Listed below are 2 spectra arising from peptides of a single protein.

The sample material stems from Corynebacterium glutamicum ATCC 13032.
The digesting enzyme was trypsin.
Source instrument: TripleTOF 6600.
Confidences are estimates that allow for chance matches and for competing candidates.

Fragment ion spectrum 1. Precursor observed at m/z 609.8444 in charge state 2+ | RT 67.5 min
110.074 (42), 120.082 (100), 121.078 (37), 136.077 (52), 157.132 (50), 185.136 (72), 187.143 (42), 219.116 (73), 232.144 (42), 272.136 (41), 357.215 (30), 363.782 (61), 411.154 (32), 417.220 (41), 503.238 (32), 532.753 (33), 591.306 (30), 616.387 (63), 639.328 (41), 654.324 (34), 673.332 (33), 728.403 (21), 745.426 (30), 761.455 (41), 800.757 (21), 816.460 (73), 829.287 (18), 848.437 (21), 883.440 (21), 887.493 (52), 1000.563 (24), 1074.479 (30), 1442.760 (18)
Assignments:
- imm. F, 120.082
- b2, 219.116
- y5, 616.387
- y6-NH3, 728.403
- y6, 745.426
- y7, 816.460
- y8, 887.493
- y9, 1000.563
Suggested sequence: FAIAAELVQTR
Confidence: very high, 99%

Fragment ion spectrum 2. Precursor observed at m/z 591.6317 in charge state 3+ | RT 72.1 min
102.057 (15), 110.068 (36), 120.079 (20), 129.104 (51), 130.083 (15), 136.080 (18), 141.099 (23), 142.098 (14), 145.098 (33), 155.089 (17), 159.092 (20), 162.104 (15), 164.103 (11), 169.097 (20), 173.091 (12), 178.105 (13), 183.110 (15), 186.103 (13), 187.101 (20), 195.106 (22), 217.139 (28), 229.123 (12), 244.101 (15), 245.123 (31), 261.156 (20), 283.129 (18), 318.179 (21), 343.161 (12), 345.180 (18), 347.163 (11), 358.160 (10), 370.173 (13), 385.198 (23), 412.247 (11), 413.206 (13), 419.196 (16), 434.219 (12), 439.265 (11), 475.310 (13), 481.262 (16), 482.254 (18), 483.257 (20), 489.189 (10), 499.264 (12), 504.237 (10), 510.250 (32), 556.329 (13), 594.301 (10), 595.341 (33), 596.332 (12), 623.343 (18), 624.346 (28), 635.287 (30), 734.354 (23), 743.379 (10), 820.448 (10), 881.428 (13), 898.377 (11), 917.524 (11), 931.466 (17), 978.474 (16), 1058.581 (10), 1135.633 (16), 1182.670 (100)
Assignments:
- imm. F, 120.079
- y1-H2O, 129.104
- a2, 145.098
- b2, 173.091
- y2, 261.156
- y3, 318.179
- y5, 504.237
- y6, 635.287
- y7, 734.354
- y14-H2O²⁺, 743.379
- y8, 881.428
- y9, 978.474
Suggested sequence: ATPAFGHLPFVMGEGNK
Confidence: very high, 99%

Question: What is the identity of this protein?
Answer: Glutamate--tRNA ligase (gltX, Q8NQX9).

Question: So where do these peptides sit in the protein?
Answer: ATPAFGHLPFVMGEGNK (237-253), FAIAAELVQTR (360-370).

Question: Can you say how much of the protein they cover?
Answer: The sequence coverage is 28 of 493 residues, equal to 6%.